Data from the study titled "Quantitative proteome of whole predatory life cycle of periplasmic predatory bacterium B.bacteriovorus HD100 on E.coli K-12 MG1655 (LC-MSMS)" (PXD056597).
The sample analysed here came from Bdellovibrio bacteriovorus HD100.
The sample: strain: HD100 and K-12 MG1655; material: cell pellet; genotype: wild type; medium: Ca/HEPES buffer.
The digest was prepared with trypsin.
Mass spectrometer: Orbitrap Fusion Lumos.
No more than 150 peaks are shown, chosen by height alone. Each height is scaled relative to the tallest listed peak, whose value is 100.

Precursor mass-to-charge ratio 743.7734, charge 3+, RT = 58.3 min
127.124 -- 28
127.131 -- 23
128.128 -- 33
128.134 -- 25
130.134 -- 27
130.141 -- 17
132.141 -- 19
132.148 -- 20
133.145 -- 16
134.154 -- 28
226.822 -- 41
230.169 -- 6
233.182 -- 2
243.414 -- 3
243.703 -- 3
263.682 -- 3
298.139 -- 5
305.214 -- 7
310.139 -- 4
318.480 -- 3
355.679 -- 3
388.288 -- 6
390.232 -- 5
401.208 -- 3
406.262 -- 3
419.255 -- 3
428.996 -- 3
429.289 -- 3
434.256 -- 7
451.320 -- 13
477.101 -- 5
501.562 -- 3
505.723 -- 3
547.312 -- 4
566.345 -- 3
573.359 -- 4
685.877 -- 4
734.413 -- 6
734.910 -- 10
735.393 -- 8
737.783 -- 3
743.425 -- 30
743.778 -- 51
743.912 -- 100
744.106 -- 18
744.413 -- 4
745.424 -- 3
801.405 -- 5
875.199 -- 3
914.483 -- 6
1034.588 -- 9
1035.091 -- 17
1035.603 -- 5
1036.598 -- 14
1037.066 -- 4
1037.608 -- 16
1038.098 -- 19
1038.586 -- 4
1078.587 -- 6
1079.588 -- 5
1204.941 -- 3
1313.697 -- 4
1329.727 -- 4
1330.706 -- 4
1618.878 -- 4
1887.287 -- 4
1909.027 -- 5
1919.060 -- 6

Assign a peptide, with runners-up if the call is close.
[+304.2071]-EHTEIAVFK[+304.2071]DK[+304.2071] 0.99

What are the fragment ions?
ion	m/z
y1 +K[+304.2071]	451.320
y2 +D	566.345
y4++ +FK[+304.2071]	573.359
b1 +[+304.2071]-E	434.256
b4 +HTE	801.405
b4++	401.208
b5 +I	914.483
a1	406.262
tag ion	305.214
reporter ion	127.124
reporter ion	127.131
reporter ion	128.128
reporter ion	128.134
reporter ion	130.134
reporter ion	130.141
reporter ion	132.141
reporter ion	132.148
reporter ion	133.145
reporter ion	134.154

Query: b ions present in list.
b1, b4 and b5.

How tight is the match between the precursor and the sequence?
m/z (calc) = 743.7735; error = -0.1 ppm.

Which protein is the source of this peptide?
FHA domain-containing protein (Bd0472, Q6MQJ4), residues 43 to 53.

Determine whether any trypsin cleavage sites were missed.
1 missed, following K9.